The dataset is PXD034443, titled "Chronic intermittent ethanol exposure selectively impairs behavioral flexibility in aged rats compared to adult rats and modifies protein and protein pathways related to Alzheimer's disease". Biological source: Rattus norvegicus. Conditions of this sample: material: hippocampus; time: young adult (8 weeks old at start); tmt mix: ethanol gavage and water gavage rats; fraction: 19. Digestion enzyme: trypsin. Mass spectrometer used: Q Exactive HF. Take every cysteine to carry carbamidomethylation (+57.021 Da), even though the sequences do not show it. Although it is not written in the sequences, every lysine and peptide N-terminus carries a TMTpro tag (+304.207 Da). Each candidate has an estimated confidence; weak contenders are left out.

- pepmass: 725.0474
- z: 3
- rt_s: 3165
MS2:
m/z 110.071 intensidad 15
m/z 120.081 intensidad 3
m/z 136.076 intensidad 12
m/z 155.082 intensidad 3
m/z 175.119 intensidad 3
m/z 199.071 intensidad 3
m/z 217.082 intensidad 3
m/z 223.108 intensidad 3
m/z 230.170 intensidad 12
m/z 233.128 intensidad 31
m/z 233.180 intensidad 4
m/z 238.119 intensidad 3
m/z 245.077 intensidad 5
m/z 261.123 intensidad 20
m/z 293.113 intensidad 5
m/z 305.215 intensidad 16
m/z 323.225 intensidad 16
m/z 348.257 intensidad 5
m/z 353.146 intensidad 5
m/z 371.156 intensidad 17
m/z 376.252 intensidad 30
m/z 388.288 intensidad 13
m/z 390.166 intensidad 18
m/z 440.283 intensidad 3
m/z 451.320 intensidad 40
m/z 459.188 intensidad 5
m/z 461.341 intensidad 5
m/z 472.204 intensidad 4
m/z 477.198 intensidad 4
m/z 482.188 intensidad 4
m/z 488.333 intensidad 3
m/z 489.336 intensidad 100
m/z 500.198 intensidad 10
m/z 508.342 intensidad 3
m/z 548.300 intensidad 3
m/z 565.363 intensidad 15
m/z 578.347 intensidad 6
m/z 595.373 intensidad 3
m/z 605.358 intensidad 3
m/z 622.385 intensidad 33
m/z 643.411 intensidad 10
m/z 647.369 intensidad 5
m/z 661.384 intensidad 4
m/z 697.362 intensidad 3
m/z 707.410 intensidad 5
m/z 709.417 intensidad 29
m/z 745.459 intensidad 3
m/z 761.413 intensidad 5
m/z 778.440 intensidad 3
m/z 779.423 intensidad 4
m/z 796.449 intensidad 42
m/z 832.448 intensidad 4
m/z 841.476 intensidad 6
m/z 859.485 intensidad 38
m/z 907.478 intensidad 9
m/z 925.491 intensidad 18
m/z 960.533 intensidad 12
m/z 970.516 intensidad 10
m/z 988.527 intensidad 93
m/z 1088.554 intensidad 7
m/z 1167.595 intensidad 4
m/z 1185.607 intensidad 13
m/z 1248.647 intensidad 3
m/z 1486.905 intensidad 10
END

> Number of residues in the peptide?
15 residues long.

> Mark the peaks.
451.320 [y1] | 565.363 [y2] | 622.385 [y3] | 709.417 [y4] | 796.449 [y5] | 925.491 [y6] | 1088.554 [y7] | 1185.607 [y8] | 376.252 [b1] | 489.336 [b2] | 643.411 [b4] | 859.485 [b6] | 988.527 [b7] | 1248.647 [b9] | 605.358 [y3-NH3] | 778.440 [y5-H2O] | 779.423 [y5-NH3] | 907.478 [y6-H2O] | 1167.595 [y8-H2O] | 841.476 [b6-H2O] | 970.516 [b7-H2O] | 348.257 [a1] | 461.341 [a2] | 960.533 [a7] | 155.082 [int PG] | 199.071 [int TD-H2O] | 217.082 [int TD] | 233.128 [int PY-CO] | 245.077 [int DE] | 261.123 [int PY] | 293.113 [int YE] | 371.156 [int PGTD] | 390.166 [int EPY] | 477.198 [int PYES] | 500.198 [int PGTDE] | 136.076 [imm(Y)] | 305.215 [tag ion]

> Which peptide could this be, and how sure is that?
ALPGTDEPYESSGNK (very high)

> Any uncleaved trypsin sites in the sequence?
The peptide contains none.